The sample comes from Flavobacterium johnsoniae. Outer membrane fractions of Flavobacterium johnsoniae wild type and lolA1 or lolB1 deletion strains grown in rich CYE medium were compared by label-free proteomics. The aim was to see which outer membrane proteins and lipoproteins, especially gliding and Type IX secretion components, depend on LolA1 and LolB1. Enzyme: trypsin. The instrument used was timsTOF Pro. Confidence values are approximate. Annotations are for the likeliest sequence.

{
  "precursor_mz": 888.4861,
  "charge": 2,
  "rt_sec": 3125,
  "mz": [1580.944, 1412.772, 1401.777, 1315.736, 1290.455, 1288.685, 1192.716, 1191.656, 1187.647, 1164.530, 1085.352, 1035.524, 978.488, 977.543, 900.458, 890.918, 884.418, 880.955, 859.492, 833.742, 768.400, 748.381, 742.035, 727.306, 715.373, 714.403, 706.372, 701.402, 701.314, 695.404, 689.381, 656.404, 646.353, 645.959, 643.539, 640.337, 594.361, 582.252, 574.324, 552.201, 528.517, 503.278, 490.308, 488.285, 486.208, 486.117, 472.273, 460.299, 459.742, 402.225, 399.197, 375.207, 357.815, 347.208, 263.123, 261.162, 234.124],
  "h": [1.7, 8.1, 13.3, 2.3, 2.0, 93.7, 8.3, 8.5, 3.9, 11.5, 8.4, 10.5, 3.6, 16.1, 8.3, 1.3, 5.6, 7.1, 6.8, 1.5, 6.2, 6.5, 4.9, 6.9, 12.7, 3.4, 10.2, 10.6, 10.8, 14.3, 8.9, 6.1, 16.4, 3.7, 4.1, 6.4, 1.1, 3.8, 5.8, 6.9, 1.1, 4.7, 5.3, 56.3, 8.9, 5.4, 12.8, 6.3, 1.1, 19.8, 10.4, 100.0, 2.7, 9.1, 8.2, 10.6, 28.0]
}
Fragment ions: y5 (503.278), y6 (574.324), y9 (859.492), y12 (1191.656), y13 (1288.685), y14 (1401.777), y14++ (701.402), b3 (375.207), b4 (488.285), b8-NH3 (900.458), a2 (234.124), a3 (347.208), internal FL (261.162)
Interpretation: NFLIPQGFATLATPSAK [90%]
Modifications: none
Chemical formula: C83H130N20O23
Precursor error: -2.3 ppm
Bonds covered: 6 of 16
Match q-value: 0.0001
From protein: Large ribosomal subunit protein bL9 (rplI, A5FE75)
Protein's organism: Flavobacterium johnsoniae
Residues whose order the peaks leave open: N1-L3, Q6-F8, A9-L11, T13-K17